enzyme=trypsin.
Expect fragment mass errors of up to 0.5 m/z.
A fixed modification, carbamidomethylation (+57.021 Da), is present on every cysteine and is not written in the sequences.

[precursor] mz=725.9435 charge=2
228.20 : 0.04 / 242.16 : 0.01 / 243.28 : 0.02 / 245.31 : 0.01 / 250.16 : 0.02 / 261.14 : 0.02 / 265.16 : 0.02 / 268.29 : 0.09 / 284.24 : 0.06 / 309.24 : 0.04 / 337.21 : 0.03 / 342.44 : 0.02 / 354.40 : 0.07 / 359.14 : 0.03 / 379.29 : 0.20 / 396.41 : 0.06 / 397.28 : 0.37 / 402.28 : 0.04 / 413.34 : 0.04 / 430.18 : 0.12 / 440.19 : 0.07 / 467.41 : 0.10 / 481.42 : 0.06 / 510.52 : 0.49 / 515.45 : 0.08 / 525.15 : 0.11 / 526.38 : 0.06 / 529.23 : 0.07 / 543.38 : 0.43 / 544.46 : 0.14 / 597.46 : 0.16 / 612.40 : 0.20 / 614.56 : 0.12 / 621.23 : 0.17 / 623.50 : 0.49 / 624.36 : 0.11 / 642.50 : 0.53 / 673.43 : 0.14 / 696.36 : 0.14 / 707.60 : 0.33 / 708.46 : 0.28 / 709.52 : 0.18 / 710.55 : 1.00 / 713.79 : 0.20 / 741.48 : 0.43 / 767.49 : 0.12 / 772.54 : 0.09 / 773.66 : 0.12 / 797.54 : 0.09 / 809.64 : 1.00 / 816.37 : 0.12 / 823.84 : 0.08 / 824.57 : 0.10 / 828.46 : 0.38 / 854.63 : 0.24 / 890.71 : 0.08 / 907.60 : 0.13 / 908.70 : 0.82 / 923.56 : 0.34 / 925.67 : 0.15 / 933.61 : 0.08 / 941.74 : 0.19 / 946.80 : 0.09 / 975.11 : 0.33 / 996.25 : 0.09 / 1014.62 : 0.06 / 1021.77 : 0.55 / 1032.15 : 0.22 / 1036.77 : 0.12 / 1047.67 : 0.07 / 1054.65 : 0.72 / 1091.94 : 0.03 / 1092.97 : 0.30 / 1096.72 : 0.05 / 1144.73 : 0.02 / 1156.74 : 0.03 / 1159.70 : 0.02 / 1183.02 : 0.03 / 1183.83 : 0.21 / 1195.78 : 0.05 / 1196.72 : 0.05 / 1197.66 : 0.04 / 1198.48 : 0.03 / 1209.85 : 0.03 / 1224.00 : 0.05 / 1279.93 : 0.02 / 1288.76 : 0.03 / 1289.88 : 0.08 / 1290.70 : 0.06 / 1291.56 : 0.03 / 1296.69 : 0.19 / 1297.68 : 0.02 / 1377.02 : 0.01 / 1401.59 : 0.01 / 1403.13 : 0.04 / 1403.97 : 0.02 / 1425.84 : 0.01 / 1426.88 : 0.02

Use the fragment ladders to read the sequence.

A precursor at m/z 725.9435 with charge 2+ means a neutral mass of 1449.872 Da.

The y-ion series, read from the C-terminus, with a start of 19.018 (water plus a proton):
y? 268.29: +249.27 = a gap of unknown composition
y? 397.28: +128.99 = E
y? 510.52: +113.24 = L/I
y? 623.50: +112.98 = L/I
y? 710.55: +87.05 = S
y? 809.64: +99.09 = V
y? 908.70: +99.06 = V
y? 1021.77: +113.07 = L/I
y? 1092.97: +71.20 = A
y? 1224.00: +131.03 = M
From the last y ion to the whole peptide (MH+): 226.88 = a gap consistent with A + R, or K/Q + V, or L/I + N

From the N-terminus, the b series, with one proton (1.007) as its origin:
b? 228.20: +227.19 = a gap consistent with A + R, or K/Q + V, or L/I + N
b? 359.14: +130.94 = M
b? 430.18: +71.04 = A
b? 543.38: +113.20 = L/I
b? 642.50: +99.12 = V
b? 741.48: +98.98 = V
b? 828.46: +86.98 = S
b? 941.74: +113.28 = L/I
b? 1054.65: +112.91 = L/I
b? 1183.83: +129.18 = E
b? 1296.69: +112.86 = L/I
What remains between the final b ion and the whole peptide (MH+, less water)? 136.18 = a gap of unknown composition

Partial sequence: <gap 227.19>MALVVSLLEL<gap 136.18>. Leu and Ile weigh the same, so both are written L.

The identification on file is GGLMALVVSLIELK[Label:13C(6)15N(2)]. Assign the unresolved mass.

227.19: GGL, 227.127 by calculation
136.18: K[Label:13C(6)15N(2)], 136.109 by calculation
Its calculated mass is 1449.872 Da, and the precursor gives 1449.872.

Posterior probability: 99%
Explained peaks: b3 (228.20), y2 (268.29), b4 (359.14), y3-H2O (379.29), y3 (397.28), a5 (402.28), b5 (430.18), y4 (510.52), a6 (515.45), b6 (543.38), b6 isotope (544.46), y11++ (612.40), y5 (623.50), b7 (642.50), y6 (710.55), b8 (741.48), y7 (809.64), b9 (828.46), y8-H2O (890.71), y8 (908.70), b10-H2O (923.56), b10 (941.74), y9 (1021.77), b11-H2O (1036.77), b11 (1054.65), y10 (1092.97), b12 (1183.83), y11 (1224.00), b13 (1296.69), b13 isotope (1297.68)